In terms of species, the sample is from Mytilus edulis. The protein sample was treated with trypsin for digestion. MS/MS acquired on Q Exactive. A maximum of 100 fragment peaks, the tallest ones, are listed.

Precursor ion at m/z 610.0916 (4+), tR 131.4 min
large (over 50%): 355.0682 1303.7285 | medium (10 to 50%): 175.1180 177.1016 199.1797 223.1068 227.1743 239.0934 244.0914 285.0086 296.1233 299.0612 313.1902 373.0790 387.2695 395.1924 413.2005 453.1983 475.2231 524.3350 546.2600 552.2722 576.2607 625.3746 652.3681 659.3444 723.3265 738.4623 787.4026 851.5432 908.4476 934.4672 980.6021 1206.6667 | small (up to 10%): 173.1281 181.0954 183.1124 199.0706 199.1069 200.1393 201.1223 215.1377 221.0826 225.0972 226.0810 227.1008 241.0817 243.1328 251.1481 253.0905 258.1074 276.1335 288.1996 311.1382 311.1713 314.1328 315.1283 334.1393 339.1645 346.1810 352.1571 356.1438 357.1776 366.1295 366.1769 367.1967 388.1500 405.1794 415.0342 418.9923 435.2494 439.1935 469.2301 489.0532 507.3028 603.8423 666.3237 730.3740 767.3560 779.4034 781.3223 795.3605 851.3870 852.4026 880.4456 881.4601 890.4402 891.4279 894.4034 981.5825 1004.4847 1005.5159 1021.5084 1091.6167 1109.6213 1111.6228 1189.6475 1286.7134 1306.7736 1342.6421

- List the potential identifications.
  LLENLSVDHLPPEEIITHVLR - 0.99

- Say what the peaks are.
  - y1, 175.1180
- y2, 288.1996
- y3, 387.2695
- y4, 524.3350
- y5, 625.3746
- y5^2, 313.1902
- y6, 738.4623
- y7, 851.5432
- y9, 1109.6213
- y10, 1206.6667
- y10^2, 603.8423
- y11, 1303.7285
- y11^2, 652.3681
- y11^3, 435.2494
- b2, 227.1743
- y4-NH3, 507.3028
- y9-H2O, 1091.6167
- y10-NH3, 1189.6475
- y11-NH3, 1286.7134
- b9-NH3, 1004.4847
- a2, 199.1797
- internal-LEN-H2O, 339.1645
- internal-VDH, 352.1571
- internal-PEE, 356.1438
- internal-LEN, 357.1776
- internal-DHL, 366.1769
- internal-SVDH, 439.1935
- internal-PPEE, 453.1983
- internal-PEEI, 469.2301

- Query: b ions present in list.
  b2.

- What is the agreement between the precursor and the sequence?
  Error in ppm: -0.1 (calculated m/z 610.0917).

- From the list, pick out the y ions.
  y1, y2, y3, y4, y5, y6, y7, y9, y10 and y11.